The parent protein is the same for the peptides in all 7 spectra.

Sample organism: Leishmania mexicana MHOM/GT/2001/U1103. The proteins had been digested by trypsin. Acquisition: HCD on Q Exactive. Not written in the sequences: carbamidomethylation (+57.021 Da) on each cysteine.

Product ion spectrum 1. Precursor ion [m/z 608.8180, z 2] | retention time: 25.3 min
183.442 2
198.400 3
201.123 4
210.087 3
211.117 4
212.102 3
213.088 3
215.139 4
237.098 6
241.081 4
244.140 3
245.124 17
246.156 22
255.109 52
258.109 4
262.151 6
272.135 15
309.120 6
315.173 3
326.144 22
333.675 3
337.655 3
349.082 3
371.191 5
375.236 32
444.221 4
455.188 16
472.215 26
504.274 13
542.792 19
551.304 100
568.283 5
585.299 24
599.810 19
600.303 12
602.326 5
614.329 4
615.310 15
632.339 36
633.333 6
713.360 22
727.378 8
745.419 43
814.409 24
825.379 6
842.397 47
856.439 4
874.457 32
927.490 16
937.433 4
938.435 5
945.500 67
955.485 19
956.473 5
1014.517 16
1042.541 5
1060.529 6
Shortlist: {"DRAEIQELSR": "99%"}
Interpreted peaks: y2 at 262.151, y3 at 375.236, y4 at 504.274, y5 at 632.339, y6 at 745.419, y7 at 874.457, y8 at 945.500, y9²⁺ at 551.304, b2 at 272.135, b4 at 472.215, b5 at 585.299, b6 at 713.360, b7 at 842.397, b8 at 955.485, y2-NH3 at 245.124, y5-H2O at 614.329, y5-NH3 at 615.310, y8-H2O at 927.490, y9-NH3²⁺ at 542.792, b2-NH3 at 255.109, b3-NH3 at 326.144, b4-NH3 at 455.188, b7-NH3 at 825.379, a2 at 244.140, a3 at 315.173, a4 at 444.221, a7 at 814.409, parent-H2O²⁺ at 599.810, parent-NH3²⁺ at 600.303, int LS at 201.123, int QE at 258.109, int EIQ at 371.191

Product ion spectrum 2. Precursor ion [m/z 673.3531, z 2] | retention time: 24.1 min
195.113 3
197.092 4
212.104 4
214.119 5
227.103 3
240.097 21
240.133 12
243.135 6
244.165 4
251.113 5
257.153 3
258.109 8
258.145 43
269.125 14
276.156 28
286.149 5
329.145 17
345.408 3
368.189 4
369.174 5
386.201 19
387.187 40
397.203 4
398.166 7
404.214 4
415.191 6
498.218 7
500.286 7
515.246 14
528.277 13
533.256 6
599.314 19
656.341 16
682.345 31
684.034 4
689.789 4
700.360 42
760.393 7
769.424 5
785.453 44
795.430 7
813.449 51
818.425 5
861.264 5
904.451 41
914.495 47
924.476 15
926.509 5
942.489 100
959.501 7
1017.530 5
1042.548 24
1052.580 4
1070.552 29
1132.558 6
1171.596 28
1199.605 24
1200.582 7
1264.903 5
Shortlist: {"EREIATLEQEK": "99%"}
Interpreted peaks: y2 at 276.156, y3 at 404.214, y4 at 533.256, y7 at 818.425, b2 at 286.149, b3 at 415.191, b4 at 528.277, b5 at 599.314, b6 at 700.360, b7 at 813.449, b8 at 942.489, b9 at 1070.552, b10 at 1199.605, y2-H2O at 258.145, y3-H2O at 386.201, y3-NH3 at 387.187, y4-H2O at 515.246, y8-NH3 at 914.495, y9-H2O at 1042.548, b2-NH3 at 269.125, b3-NH3 at 398.166, b6-H2O at 682.345, b7-H2O at 795.430, b8-H2O at 924.476, a4 at 500.286, a7 at 785.453, a10 at 1171.596, int EQ-H2O at 240.097, int EI at 243.135, int EQ at 258.109
Likely also present: VNDIGSSQGEAIR/2 at m/z 673.34, with b2 at 214.119, b3 at 329.145, y7 at 760.393, y9 at 904.451, y10 at 1017.530, y11 at 1132.558

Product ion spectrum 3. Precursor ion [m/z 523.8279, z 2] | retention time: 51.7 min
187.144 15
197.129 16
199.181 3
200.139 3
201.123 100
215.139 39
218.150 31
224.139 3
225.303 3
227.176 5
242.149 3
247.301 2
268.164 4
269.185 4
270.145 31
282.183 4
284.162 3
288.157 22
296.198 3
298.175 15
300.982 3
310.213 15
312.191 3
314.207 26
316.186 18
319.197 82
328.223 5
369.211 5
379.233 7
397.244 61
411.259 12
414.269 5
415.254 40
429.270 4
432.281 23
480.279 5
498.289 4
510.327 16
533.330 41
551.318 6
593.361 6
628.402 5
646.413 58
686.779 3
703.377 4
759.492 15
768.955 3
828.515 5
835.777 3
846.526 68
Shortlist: {"TVSILTITAK": "99%"}
Interpreted peaks: y2 at 218.150, y3 at 319.197, y4 at 432.281, y5 at 533.330, y6 at 646.413, y7 at 759.492, y8 at 846.526, b2 at 201.123, b3 at 288.157, y2-H2O at 200.139, y4-H2O at 414.269, y4-NH3 at 415.254, y6-H2O at 628.402, y8-H2O at 828.515, b3-H2O at 270.145, int LT-CO at 187.144, int LT-H2O at 197.129, int IL-CO at 199.181, int LT at 215.139, int IL at 227.176, int SIL-H2O at 296.198, int TIT-H2O at 298.175, int ILT-H2O at 310.213, int SIL at 314.207, int TIT at 316.186, int ILT at 328.223, int LTIT at 429.270

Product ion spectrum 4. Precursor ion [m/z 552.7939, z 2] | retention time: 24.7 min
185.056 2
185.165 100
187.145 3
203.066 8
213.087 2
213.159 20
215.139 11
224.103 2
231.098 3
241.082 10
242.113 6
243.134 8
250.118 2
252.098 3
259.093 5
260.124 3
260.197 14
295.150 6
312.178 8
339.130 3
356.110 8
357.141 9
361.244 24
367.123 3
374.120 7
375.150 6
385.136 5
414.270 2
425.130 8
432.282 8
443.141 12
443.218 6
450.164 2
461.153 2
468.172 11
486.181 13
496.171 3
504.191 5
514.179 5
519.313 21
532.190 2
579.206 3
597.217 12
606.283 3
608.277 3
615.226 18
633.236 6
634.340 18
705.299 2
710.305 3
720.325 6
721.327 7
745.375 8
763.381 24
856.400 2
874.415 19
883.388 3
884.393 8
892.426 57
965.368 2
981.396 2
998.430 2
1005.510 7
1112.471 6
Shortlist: {"VIEEDSATLK": "99%"}
Interpreted peaks: y2 at 260.197, y3 at 361.244, y4 at 432.282, y5 at 519.313, y6 at 634.340, y7 at 763.381, y8 at 892.426, y9 at 1005.510, b2 at 213.159, y4-H2O at 414.270, y7-H2O at 745.375, y8-H2O at 874.415, a2 at 185.165, int TL-CO at 187.145, int TL at 215.139, int EE-CO at 231.098, int EE-H2O at 241.082, int SAT-H2O at 242.113, int IE at 243.134, int EE at 259.093, int SAT at 260.124, int EED-H2O at 356.110, int EED at 374.120, int DSAT at 375.150, int EEDS at 461.153
Likely also present: SDNGPANNYNYMHR/3 at m/z 551.57, with b2 at 203.066, y2 at 312.178, y3 at 443.218, y4 at 606.283, y5 at 720.325, y6 at 883.388

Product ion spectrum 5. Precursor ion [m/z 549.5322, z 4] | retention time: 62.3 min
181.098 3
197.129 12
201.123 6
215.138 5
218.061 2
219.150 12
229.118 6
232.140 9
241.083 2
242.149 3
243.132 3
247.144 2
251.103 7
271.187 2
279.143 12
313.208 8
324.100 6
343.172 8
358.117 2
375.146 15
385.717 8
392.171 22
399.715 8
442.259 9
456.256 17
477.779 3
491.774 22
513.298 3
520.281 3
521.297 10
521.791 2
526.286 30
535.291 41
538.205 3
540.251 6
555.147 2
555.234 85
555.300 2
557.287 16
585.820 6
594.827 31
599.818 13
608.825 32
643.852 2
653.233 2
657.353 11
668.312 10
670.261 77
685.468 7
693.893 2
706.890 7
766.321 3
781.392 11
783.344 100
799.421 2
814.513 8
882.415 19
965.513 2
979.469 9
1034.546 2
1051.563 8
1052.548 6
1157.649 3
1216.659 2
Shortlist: {"RREDQLLASFPVLDYCGR": "99%"}
Interpreted peaks: y2 at 232.140, y3 at 392.171, y4 at 555.234, y5 at 670.261, y6 at 783.344, y7 at 882.415, y8 at 979.469, b2 at 313.208, b4²⁺ at 279.143, b5²⁺ at 343.172, b5³⁺ at 229.118, b6²⁺ at 399.715, b7²⁺ at 456.256, b8²⁺ at 491.774, b9²⁺ at 535.291, b10²⁺ at 608.825, b11²⁺ at 657.353, b12²⁺ at 706.890, y3-NH3 at 375.146, y4-NH3 at 538.205, y5-NH3 at 653.233, y6-NH3 at 766.321, b4-NH3 at 540.251, b5-NH3 at 668.312, b6-NH3 at 781.392, b8-NH3 at 965.513, b9-H2O at 1051.563, b9-NH3 at 1052.548, b9-H2O²⁺ at 526.286, b10-H2O²⁺ at 599.818, int PV at 197.129, int CG at 218.061, int QL at 242.149, int YC at 324.100

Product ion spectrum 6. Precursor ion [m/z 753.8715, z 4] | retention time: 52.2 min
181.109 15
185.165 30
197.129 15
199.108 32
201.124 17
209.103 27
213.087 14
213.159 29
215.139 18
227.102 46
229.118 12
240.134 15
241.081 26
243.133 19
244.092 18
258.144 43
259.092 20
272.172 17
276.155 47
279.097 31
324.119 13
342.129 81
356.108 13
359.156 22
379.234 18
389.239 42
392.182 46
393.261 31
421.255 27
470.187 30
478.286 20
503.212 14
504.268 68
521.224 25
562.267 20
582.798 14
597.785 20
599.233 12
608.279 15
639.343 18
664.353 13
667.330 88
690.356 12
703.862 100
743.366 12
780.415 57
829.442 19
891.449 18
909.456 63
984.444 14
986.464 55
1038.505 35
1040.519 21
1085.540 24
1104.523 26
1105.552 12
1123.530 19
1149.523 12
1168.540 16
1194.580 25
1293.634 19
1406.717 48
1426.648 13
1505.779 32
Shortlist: {"IVAHGWSQRELEVPEDQEELYDIEK": "99%"}
Interpreted peaks: y2 at 276.155, y3 at 389.239, y4 at 504.268, y5 at 667.330, y6 at 780.415, y7 at 909.456, y8 at 1038.505, b2 at 213.159, b4 at 421.255, b6 at 664.353, b10²⁺ at 582.798, b11²⁺ at 639.343, b12 at 1406.717, b12²⁺ at 703.862, b13 at 1505.779, y2-H2O at 258.144, y7-H2O at 891.449, y9-NH3 at 1149.523, a2 at 185.165, a4 at 393.261, int AH-CO at 181.109, int VP at 197.129, int PE-CO at 199.108, int EV-CO at 201.124, int AH at 209.103, int EL-CO at 215.139, int PE at 227.102, int EV at 229.118, int EE-H2O at 241.081, int EL at 243.133, int DQ at 244.092, int EE at 259.092, int YD at 279.097, int PED-H2O at 324.119, int PED at 342.129, int LYD at 392.182, int PEDQ at 470.187, int ELYD at 521.224, int PEDQE at 599.233

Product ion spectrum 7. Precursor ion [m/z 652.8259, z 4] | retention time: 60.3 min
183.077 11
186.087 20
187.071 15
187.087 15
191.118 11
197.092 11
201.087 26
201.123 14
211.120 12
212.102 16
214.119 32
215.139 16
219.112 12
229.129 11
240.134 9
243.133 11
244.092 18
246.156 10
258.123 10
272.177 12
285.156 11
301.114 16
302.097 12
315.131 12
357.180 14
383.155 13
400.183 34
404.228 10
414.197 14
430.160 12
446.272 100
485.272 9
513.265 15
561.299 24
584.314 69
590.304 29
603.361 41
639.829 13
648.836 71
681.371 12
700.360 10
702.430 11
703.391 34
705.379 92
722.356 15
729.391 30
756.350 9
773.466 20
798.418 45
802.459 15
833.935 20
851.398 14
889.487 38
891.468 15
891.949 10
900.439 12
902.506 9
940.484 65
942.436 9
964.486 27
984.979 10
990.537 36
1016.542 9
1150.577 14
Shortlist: {"VNADIQDADAWLEARPNPADSLAR": "99%"}
Interpreted peaks: y2 at 246.156, y4 at 446.272, y5 at 561.299, y7 at 729.391, y9 at 940.484, y11²⁺ at 584.314, y12²⁺ at 648.836, y13²⁺ at 705.379, y14²⁺ at 798.418, y15²⁺ at 833.935, b2 at 214.119, b3 at 285.156, b4 at 400.183, b5 at 513.265, b7 at 756.350, y2-NH3 at 229.129, y12-H2O²⁺ at 639.829, b2-NH3 at 197.092, b4-NH3 at 383.155, a5 at 485.272, int EA-H2O at 183.077, int NA at 186.087, int AD at 187.071, int EA at 201.087, int SL at 201.123, int PN at 212.102, int LE-CO at 215.139, int LE at 243.133, int QD at 244.092, int AW at 258.123, int NAD at 301.114, int DAD at 302.097, int QDA at 315.131, int NADI at 414.197, int QDAD at 430.160

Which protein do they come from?
Uncharacterized protein (LMXM_29_3680, E9B1E2).

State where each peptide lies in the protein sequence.
EREIATLEQEK (20-30), RREDQLLASFPVLDYCGR (44-61), DRAEIQELSR (96-105), VNADIQDADAWLEARPNPADSLAR (224-247), VIEEDSATLK (249-258), IVAHGWSQRELEVPEDQEELYDIEK (309-333), TVSILTITAK (359-368).

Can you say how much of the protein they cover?
Out of 442 residues, 108; that is 24%.